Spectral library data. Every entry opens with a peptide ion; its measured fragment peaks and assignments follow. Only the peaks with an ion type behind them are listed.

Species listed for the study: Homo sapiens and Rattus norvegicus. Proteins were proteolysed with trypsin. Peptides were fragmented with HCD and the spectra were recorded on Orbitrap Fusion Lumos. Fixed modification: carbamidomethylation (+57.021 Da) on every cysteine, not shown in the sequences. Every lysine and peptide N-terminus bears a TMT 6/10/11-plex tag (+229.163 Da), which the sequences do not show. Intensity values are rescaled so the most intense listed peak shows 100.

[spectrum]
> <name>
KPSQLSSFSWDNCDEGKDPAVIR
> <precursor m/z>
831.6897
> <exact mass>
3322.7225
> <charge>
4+
#MZ,I(rel),annotation
120.082,7,immonium F
159.093,11,immonium W
175.120,21,y1
230.172,49,whole tag
268.167,9,PAV internal
271.179,5,y2-NH3
288.204,5,y2
294.220,5,b1^2+
313.153,3,PSQ internal
370.247,3,y3-NH3
450.292,17,b4^2+
506.834,7,b5^2+
530.318,4,GKD internal
538.338,4,y5-NH3
550.352,10,b6^2+
555.365,100,y5
559.435,6,a1
584.863,8,b7-H2O^2+
587.432,18,b1
593.867,10,b7^2+
607.361,5,y9^2+
659.360,8,DEGK internal
667.404,5,b8^2+
710.920,7,b9^2+
801.915,3,y12^2+
861.474,5,b11^2+
899.577,3,b4
Confidence in the match: 99%

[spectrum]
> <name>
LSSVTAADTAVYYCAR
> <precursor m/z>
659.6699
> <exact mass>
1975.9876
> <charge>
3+
#MZ,I(rel),annotation
136.077,57,immonium Y
175.120,36,y1
230.172,100,whole tag
246.158,13,y2
343.257,22,b1
389.163,23,y3-NH3
406.189,20,y3
430.289,22,b2
499.310,14,b3-H2O
517.322,73,b3
569.254,47,y4
588.397,14,a4
616.392,60,b4
699.429,76,b5-H2O
717.440,74,b5
732.318,87,y5
770.466,14,b6-H2O
788.477,54,b6
831.387,64,y6
859.514,18,b7
902.423,31,y7
974.544,24,b8
1003.479,14,y8
Confidence in the match: 99%